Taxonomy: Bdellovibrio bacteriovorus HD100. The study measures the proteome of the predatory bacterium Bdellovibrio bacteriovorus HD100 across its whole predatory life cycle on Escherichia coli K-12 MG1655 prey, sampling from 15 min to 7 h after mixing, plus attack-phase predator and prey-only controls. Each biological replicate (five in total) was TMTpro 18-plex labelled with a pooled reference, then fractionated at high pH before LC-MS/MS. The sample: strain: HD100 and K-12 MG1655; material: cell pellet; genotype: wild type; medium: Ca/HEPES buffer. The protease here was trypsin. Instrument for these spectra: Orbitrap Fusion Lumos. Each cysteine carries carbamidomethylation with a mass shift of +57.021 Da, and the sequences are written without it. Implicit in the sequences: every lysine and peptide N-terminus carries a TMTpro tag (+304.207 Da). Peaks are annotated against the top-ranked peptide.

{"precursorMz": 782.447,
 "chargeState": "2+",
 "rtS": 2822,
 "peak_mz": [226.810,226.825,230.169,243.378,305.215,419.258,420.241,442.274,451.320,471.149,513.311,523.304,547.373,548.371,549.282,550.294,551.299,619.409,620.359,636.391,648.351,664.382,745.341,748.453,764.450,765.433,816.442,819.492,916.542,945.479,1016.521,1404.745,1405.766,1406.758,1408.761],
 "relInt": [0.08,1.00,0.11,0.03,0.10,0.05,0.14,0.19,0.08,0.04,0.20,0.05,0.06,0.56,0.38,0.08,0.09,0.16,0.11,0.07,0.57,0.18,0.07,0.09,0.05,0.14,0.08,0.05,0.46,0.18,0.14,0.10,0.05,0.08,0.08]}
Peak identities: {"305.215": "intact tag", "420.241": "b1", "451.320": "y1", "548.371": "y2", "549.282": "b2", "619.409": "y3", "620.359": "a3", "648.351": "b3", "748.453": "y4", "816.442": "b5", "819.492": "y5", "916.542": "y6", "945.479": "b6", "1016.521": "b7"}
Assignment: DEVPAEAPK
Match probability: 0.99
Also possible: none found
Molecular formula: C57[13C]14H116N12[15N]4O22
Calculated mass: 1562.8801 Da
Share of listed intensity explained: 52%
Source protein: Translation initiation factor IF-2 (infB, Q6MMS6)
Residues: 101-109
Observed mass: 1562.879 Da
Order not shown by the fragments: none